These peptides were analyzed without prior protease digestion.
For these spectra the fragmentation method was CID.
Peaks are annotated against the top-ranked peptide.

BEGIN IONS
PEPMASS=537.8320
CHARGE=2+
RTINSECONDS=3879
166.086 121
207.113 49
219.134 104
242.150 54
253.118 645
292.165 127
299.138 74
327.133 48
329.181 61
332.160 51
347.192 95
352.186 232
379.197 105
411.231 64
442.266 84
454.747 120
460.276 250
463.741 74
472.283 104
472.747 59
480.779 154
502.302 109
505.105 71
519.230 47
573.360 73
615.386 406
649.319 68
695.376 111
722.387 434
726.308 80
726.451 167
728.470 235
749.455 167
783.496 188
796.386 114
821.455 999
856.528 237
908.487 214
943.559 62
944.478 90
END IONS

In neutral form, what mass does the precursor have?
1073.649 Da [(m/z − 1.00728) × 2].

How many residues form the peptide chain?
It has 9 residues.

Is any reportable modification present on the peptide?
No, there is none to report.

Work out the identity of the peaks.
219.13 y2, 292.17 b2, 329.18 y3-H2O, 347.19 y3, 442.27 y4-H2O, 460.28 y4, 472.28 b8++, 502.30 b4, 573.36 y5, 615.39 b5, 728.47 b6, 783.50 y7, 856.53 b7, 943.56 b8

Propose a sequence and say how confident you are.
{"KYPLLLQSI": "99%"}
Further peaks fit a co-eluting peptide: KYSPFVVSF (2+, m/z 537.29): 166.09 y1, 253.12 y2, 352.19 y3, 379.20 b3, 695.38 y6, 722.39 b6, 821.46 b7, 908.49 b8